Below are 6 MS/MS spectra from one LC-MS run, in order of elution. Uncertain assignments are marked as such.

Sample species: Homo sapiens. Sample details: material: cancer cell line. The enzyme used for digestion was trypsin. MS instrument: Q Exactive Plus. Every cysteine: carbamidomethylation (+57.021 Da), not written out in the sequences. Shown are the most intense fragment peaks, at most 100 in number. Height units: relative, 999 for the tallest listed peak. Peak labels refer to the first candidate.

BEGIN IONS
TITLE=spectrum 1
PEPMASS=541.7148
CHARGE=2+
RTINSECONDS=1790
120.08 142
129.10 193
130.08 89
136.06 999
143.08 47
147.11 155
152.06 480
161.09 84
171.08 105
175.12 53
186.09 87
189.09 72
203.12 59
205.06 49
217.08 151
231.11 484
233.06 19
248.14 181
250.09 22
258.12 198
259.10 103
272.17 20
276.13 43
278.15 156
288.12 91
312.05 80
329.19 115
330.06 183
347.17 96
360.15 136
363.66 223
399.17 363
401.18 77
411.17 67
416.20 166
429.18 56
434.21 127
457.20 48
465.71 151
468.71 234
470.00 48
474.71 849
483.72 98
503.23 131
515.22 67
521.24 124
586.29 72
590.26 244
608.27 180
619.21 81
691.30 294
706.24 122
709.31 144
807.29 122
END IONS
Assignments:
ion	m/z
imm. F	120.08
y1-H2O	129.10
y1-NH3	130.08
y1	147.11
a2	248.14
b2-H2O	258.12
b2-NH3	259.10
b2	276.13
y2	278.15
y3-H3PO4	347.17
b3-NH3	360.15
y4-H3PO4	434.21
y5-H3PO4	521.24
y6-H3PO4	608.27
y5	619.21
y6	706.24
y7-H3PO4	709.31
y7	807.29
Ranking:
1) QFTSSSS(+79.97)MK, fairly high, 85%
2) QFTSSS(+79.97)SMK, very low, 10%
These differ only in where the modification sits.
Precursor error: -0.1 ppm
Explained intensity: 27%

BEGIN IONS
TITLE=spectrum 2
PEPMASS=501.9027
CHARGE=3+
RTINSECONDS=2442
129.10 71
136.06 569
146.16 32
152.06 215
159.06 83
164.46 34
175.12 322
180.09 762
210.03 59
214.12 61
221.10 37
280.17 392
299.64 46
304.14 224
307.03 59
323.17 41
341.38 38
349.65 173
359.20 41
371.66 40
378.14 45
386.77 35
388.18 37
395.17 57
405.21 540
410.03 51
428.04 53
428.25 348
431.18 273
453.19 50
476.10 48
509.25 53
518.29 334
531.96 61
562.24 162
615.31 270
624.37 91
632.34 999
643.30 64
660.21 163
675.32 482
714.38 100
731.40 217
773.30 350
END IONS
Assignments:
ion	m/z
y1	175.12
internal VN	214.12
b3-H3PO4	304.14
b7-H2O++	378.14
y3-NH3	388.18
y3	405.21
internal VNLT	428.25
y4	518.29
b6-H3PO4	562.24
y5-NH3	615.31
y5	632.34
b6	660.21
b7-H3PO4	675.32
y6-NH3	714.38
y6	731.40
b7	773.30
Ranking:
1) S(+79.97)PHNSGLVNLTER, fairly high, 90%
2) SPHNS(+79.97)GLVNLTER, very low, 5%
These differ only in where the modification sits.
Precursor error: -1.1 ppm
Explained intensity: 57%

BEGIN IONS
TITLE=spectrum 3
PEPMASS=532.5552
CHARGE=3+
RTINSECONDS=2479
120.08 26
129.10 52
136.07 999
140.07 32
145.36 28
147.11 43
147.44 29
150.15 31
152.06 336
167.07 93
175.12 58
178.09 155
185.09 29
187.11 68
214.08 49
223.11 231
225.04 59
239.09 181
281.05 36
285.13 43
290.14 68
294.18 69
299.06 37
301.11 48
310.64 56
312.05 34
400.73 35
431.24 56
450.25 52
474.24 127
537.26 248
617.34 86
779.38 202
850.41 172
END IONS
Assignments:
ion	m/z
imm. F	120.08
y1-H2O	129.10
imm. Y	136.07
y1	147.11
a2	223.11
internal FH	285.13
y2	294.18
y3	431.24
y8++	474.24
y10-H3PO4++	537.26
y6	779.38
y7	850.41
Ranking:
1) YSSSGS(+79.97)PANSFHFK, medium, 80%
2) YS(+79.97)SSGSPANSFHFK, very low, 5%
3) YSS(+79.97)SGSPANSFHFK, very low, 5%
These differ only in where the modification sits.

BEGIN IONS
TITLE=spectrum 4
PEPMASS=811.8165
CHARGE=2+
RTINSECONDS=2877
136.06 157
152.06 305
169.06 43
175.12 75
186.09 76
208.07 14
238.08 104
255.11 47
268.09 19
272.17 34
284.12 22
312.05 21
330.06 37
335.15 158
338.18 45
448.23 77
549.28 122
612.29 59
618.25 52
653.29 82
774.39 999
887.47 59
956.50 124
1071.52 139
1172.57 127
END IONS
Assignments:
ion	m/z
b2-NH3	169.06
y1	175.12
b2	186.09
b3-H3PO4	255.11
y2	335.15
y3	448.23
y4	549.28
y6	774.39
y7	887.47
y8-H3PO4	956.50
y9-H3PO4	1071.52
y10-H3PO4	1172.57
Ranking:
1) GQS(+79.97)TDS(+79.97)LPQTICR, fairly high, 95%
Precursor error: -1.5 ppm
Explained intensity: 68%

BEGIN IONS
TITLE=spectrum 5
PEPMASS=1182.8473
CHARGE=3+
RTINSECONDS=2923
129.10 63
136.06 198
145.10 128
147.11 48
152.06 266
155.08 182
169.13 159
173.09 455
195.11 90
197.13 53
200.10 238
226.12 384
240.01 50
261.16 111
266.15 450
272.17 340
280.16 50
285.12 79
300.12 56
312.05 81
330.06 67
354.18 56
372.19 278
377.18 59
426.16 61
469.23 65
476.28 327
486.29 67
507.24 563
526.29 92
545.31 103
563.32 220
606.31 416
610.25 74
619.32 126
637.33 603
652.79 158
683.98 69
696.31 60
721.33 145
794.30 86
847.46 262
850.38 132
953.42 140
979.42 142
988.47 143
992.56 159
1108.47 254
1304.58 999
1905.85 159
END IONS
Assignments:
ion	m/z
y1-H2O	129.10
a2	145.10
y1	147.11
b2-H2O	155.08
b2	173.09
internal PP	195.11
internal PV	197.13
internal AQ	200.10
b3-H2O	226.12
internal PPA	266.15
internal SPD	300.12
b4-H2O	354.18
b4	372.19
b5	469.23
internal PPAPL	476.28
y5	507.24
internal PPAPLS	563.32
y6	606.31
b7-H2O	619.32
b7	637.33
y12++	652.79
y13++	696.31
y7	721.33
b9	847.46
y8	850.38
y19++	953.42
y9	979.42
y10	1108.47
y12	1304.58
Ranking:
1) ATAQPPAPLSPDSGS(+79.97)PSPDSGSASPVEEEDVGSSEK, very low, 35%
2) ATAQPPAPLSPDSGSPS(+79.97)PDSGSASPVEEEDVGSSEK, very low, 25%
3) ATAQPPAPLS(+79.97)PDSGSPSPDSGSASPVEEEDVGSSEK, very low, 20%
4) ATAQPPAPLSPDS(+79.97)GSPSPDSGSASPVEEEDVGSSEK, very low, 5%
These differ only in where the modification sits.

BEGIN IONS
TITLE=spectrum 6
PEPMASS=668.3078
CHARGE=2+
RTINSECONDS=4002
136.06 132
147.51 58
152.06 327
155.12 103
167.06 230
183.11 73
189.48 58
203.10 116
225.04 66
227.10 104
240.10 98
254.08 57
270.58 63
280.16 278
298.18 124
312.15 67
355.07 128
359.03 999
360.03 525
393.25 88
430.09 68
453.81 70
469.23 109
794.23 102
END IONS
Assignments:
ion	m/z
b2-H2O	183.11
y2	203.10
b3-H2O	280.16
b3	298.18
b4-H2O	393.25
Ranking:
1) SLPLSPELES(+79.97)SP, very low, 25%
2) SLPLS(+79.97)PELESSP, very low, 20%
3) SLPLSPELESS(+79.97)P, very low, 10%
4) S(+79.97)LPLSPELESSP, very low, 5%
These differ only in where the modification sits.